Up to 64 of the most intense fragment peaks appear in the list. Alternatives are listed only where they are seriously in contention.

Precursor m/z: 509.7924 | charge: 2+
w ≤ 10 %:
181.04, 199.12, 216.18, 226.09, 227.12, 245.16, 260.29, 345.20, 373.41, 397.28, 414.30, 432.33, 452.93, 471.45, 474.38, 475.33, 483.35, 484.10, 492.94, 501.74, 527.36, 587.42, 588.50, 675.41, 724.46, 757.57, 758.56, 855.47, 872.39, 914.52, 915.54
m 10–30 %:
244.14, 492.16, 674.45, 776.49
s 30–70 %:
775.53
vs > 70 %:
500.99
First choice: NETSITLLK [99%]
Modified residues: none
Elemental formula: C44H79N11O16
Mass error: -0.4 ppm
Backbone bonds with an ion: 6 of 8
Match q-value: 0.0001
Observed mass: 1017.570 Da
Marked peaks: 216.18 [a2+] | 226.09 [b2-H2O+] | 244.14 [b2+] | 260.29 [y2+] | 345.20 [b3+] | 373.41 [y3+] | 414.30 [b4-H2O+] | 474.38 [y4+] | 475.33 [y4+ M+1] | 500.99 [parent-H2O++] | 587.42 [y5+] | 588.50 [y5+ M+1] | 674.45 [y6+] | 675.41 [y6+ M+1] | 757.57 [y7-H2O+] | 775.53 [y7+] | 776.49 [y7+ M+1] | 855.47 [b8-NH3+]

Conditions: The study's record names Bathymodiolus thermophilus and Bathymodiolus azoricus. Sample details: material: gill tissue. Protein cleavage by trypsin. Expect fragment mass errors of up to 0.5 m/z.